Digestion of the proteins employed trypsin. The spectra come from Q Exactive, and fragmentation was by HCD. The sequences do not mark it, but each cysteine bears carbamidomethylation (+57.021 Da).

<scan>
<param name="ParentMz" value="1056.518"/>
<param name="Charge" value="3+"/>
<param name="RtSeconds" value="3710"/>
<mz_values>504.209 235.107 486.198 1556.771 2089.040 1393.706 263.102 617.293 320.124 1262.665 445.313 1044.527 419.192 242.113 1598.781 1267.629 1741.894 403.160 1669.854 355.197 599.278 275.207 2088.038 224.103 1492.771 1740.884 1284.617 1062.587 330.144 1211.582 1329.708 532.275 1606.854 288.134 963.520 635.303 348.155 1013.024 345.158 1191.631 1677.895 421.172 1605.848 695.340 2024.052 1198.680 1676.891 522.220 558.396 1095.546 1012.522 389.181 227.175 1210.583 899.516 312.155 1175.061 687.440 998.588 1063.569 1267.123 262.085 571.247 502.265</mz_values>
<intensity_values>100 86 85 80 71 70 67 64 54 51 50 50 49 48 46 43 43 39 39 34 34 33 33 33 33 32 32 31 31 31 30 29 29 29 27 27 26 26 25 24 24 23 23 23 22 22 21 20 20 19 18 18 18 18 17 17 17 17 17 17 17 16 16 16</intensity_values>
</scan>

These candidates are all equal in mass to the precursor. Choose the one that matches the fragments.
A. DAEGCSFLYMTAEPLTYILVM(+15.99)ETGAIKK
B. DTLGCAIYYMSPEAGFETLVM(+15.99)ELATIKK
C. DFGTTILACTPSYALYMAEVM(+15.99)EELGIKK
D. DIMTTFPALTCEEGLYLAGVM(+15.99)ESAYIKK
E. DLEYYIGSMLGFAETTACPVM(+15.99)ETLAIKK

Option C, DFGTTILACTPSYALYMAEVM(+15.99)EELGIKK. Matching b and y ions: 1 for A, 1 for B, 22 for C, 1 for D and 1 for E.

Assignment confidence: confident
Peak labels: 504.21 (b5-H2O+); 235.11 (a2+); 1556.77 (y13+); 2089.04 (y18+ isotope); 1393.71 (y12+); 263.10 (b2+); 617.29 (b6-H2O+); 320.12 (b3+); 1262.67 (y11+); 445.31 (y4+); 1044.53 (y18++); 419.19 (int PSYA); 1267.63 (y22++ isotope); 1741.89 (y15+ isotope); 403.16 (b4-H2O+); 1669.85 (y14+); 275.21 (y2+); 2088.04 (y18+); 1492.77 (y13-CH4SO+); 1740.88 (y15+); 1062.59 (y9+); 330.14 (int PSY-H2O); 1329.71 (y12-CH4SO+); 532.28 (int PSYAL); 1606.85 (y14-CH4SO+ isotope); 963.52 (y8+); 635.30 (b6+); 348.16 (int PSY); 1013.02 (y18-CH4SO++ isotope); 345.16 (int LAC); 1191.63 (y10+); 1677.90 (y15-CH4SO+ isotope); 421.17 (b4+); 1605.85 (y14-CH4SO+); 695.34 (int PSYALY); 2024.05 (y18-CH4SO+); 1676.89 (y15-CH4SO+); 522.22 (b5+); 558.40 (y5+); 1012.52 (y18-CH4SO++); 227.18 (int IL); 1210.58 (y21++); 899.52 (y8-CH4SO+); 1175.06 (y20++); 687.44 (y6+); 998.59 (y9-CH4SO+); 1267.12 (y22++); 262.09 (int CT)